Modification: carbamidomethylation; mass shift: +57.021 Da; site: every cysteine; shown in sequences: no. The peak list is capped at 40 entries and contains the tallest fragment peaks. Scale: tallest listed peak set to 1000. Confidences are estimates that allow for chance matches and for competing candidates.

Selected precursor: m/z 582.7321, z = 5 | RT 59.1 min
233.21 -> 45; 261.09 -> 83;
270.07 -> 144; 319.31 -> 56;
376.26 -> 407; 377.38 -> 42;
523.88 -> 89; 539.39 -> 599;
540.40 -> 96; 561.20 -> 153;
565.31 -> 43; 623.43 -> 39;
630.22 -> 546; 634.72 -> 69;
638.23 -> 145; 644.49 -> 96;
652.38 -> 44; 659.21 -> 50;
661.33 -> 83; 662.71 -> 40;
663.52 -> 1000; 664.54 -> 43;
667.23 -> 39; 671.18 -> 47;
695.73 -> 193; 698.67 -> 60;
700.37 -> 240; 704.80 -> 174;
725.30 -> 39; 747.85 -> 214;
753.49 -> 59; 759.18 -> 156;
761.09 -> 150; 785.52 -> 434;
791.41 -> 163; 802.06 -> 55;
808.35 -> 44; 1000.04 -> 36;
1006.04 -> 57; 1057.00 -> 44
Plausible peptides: unassigned
Precursor neutral mass: 2908.624 Da

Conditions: Origin (species): Homo sapiens. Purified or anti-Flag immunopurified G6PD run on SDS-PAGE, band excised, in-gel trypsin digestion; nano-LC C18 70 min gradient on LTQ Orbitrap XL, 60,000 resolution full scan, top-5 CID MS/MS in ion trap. Sample conditions: genotype: G6PD site-specific acetyl-lysine K89; extract: in-gel trypsin digest of G6PD band. The enzyme used for digestion was trypsin. Fragmentation used: CID. Fragments were measured at unit resolution, so match them within 0.5 m/z.